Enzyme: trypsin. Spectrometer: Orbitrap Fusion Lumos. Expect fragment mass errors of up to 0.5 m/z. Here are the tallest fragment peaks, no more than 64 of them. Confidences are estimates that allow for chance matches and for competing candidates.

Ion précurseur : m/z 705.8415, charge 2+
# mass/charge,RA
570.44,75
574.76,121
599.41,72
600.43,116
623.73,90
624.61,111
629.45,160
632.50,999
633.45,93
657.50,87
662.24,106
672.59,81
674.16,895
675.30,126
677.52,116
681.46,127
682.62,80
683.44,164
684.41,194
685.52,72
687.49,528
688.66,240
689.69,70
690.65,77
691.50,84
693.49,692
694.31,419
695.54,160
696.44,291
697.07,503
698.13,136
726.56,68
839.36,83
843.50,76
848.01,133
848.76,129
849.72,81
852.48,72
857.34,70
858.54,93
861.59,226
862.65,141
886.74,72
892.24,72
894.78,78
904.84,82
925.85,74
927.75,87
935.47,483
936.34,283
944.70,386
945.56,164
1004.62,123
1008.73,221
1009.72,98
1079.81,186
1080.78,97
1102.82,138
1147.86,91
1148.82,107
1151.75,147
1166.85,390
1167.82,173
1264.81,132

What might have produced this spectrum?
FPSAM(ox)YQYFIK
Confidence: near certain

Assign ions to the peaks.
570.44: y4+
632.50: y10++
697.07: prec-H2O++
861.59: y6+
862.65: y6+ isotope
1004.62: b8+
1008.73: y7+
1009.72: y7+ isotope
1079.81: y8+
1080.78: y8+ isotope
1151.75: b9+
1166.85: y9+
1167.82: y9+ isotope
1264.81: b10+

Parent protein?
Endoplasmic reticulum vesicle transporter C-terminal domain-containing protein (SELMODRAFT_162191, D8S1R0), residues 275 to 285.